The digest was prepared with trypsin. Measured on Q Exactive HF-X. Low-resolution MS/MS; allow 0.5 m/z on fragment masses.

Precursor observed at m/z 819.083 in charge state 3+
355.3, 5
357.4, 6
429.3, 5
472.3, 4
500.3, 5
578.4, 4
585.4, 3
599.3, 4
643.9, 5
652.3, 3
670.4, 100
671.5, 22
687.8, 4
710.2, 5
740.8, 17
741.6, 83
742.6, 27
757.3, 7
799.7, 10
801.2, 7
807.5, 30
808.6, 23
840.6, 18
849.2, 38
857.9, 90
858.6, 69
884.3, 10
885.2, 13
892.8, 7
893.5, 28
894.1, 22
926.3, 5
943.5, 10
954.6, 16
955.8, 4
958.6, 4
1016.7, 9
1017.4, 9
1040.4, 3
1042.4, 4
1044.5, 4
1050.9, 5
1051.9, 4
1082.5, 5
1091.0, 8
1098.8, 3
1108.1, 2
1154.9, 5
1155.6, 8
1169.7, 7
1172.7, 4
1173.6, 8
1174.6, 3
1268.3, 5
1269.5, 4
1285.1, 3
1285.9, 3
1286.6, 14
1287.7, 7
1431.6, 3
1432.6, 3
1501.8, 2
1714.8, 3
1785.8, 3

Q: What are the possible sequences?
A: QLIDEGTWTEISQNVAPTDPLK
Probability correct: 0.99

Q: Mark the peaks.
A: 355.3 -> b3, 357.4 -> y3, 585.4 -> y11^2+, 599.3 -> b5, 643.9 -> b11^2+, 670.4 -> y6, 671.5 -> y6 13C, 741.6 -> y7, 742.6 -> y7 13C, 799.7 -> b14-18^2+, 840.6 -> y8, 849.2 -> b15-18^2+, 857.9 -> b15^2+, 893.5 -> b16^2+, 943.5 -> b8, 954.6 -> y9, 955.8 -> y9 13C, 1044.5 -> b9, 1082.5 -> y10, 1169.7 -> y11, 1173.6 -> b10, 1174.6 -> b10 13C, 1286.6 -> b11, 1287.7 -> b11 13C, 1501.8 -> b13, 1714.8 -> b15, 1785.8 -> b16

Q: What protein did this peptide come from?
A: Acetyl-coenzyme A carboxylase carboxyl transferase subunit beta (accD, B1XKV6, Picosynechococcus sp.), residues 70 to 91.

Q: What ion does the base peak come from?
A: What appears at m/z 670.4 is y6, namely the last 6 residues (PTDPLK), charge 1+.

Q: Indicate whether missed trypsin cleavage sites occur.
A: No missed sites.

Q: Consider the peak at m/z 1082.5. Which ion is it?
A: m/z: 1082.5 | Ion: y10 | Description: the last 10 residues (QNVAPTDPLK), charge 1+